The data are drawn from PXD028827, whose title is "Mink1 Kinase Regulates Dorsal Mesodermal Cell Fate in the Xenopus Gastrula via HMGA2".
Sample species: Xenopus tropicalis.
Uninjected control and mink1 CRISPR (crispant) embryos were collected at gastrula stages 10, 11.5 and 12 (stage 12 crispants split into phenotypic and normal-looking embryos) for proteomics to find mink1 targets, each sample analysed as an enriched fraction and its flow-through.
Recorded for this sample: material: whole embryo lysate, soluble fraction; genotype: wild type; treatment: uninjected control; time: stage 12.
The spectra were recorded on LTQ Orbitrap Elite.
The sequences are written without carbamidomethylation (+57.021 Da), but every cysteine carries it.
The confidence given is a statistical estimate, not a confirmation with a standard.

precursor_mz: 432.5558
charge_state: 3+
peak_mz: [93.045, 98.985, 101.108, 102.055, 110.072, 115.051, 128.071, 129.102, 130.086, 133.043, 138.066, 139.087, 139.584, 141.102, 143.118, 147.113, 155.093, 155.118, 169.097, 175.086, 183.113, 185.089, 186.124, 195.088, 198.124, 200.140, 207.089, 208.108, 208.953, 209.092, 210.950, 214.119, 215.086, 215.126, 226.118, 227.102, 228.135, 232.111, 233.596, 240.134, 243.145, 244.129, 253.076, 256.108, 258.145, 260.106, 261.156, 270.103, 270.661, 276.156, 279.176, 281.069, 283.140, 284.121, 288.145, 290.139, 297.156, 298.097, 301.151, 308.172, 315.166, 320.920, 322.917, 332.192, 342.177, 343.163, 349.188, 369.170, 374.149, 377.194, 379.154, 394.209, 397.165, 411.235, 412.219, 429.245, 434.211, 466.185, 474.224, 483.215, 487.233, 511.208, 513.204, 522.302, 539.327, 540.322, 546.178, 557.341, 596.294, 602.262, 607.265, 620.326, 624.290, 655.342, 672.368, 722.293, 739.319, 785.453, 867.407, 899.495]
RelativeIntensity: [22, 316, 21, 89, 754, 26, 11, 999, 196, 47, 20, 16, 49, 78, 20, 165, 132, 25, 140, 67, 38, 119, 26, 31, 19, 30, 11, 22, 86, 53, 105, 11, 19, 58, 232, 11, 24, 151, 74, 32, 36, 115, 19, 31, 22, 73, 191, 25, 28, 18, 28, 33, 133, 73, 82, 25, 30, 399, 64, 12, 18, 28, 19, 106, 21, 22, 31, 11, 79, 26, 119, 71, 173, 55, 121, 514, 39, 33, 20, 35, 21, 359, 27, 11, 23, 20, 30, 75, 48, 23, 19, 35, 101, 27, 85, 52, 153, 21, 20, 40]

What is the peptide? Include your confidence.
HCVNLDKPANK (99%)

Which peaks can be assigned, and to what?
101.108 -> imm. K, 110.072 -> imm. H, 129.102 -> y1-H2O, 130.086 -> y1-NH3, 133.043 -> imm. C(cam), 141.102 -> PA-CO internal, 147.113 -> y1, 169.097 -> PA internal, 186.124 -> VN-CO internal, 200.140 -> NL-CO internal, 214.119 -> VN internal, 215.126 -> y4²⁺, 228.135 -> NL internal, 232.111 -> CV-CO internal, 243.145 -> y2-H2O, 244.129 -> y2-NH3, 256.108 -> b4²⁺, 260.106 -> CV internal, 261.156 -> y2, 270.103 -> a2, 270.661 -> y5-NH3²⁺, 279.176 -> y5²⁺, 283.140 -> PAN internal, 298.097 -> b2, 315.166 -> y3-NH3, 332.192 -> y3, 343.163 -> NLD internal, 369.170 -> a3, 374.149 -> CVN internal, 379.154 -> b3-H2O, 397.165 -> b3, 411.235 -> y4-H2O, 412.219 -> y4-NH3, 429.245 -> y4, 434.211 -> b7²⁺, 474.224 -> b8-NH3²⁺, 483.215 -> a4, 487.233 -> CVNL internal, 511.208 -> b4, 557.341 -> y5, 596.294 -> a5, 607.265 -> b5-NH3, 624.290 -> b5, 655.342 -> y6-NH3, 672.368 -> y6, 722.293 -> b6-NH3, 739.319 -> b6, 785.453 -> y7, 867.407 -> b7, 899.495 -> y8

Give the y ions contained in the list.
y1, y2, y3, y4, y5, y6, y7 and y8.